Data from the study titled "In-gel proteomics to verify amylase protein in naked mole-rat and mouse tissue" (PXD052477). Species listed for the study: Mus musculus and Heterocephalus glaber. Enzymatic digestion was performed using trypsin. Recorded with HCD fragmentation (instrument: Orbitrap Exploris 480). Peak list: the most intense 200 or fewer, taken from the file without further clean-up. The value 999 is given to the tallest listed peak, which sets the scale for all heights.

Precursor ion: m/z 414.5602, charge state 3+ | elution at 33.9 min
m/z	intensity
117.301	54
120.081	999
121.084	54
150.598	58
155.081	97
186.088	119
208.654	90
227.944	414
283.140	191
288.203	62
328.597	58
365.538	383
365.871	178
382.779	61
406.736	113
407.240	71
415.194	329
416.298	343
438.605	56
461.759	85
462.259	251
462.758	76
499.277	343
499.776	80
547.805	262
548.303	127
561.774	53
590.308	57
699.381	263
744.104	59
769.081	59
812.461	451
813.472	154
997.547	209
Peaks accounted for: 120.08 = immonium F, 121.08 = immonium F isotope, 155.08 = PG internal, 186.09 = GQ internal, 208.65 = y3^2, 283.14 = PGQ internal, 365.54 = y10^3, 365.87 = y10^3 isotope, 406.74 = y7^2, 407.24 = y7^2 isotope, 416.30 = y3, 461.76 = y8-18^2, 462.26 = y8-17^2, 462.76 = y8-17^2 isotope, 499.28 = y9^2, 499.78 = y9^2 isotope, 547.81 = y10^2, 548.30 = y10^2 isotope, 699.38 = y6, 812.46 = y7, 813.47 = y7 isotope, 997.55 = y9
Top candidate: FPGQLN(-nh3)ADLRK, probability 70%
Neutral mass: 1240.659 Da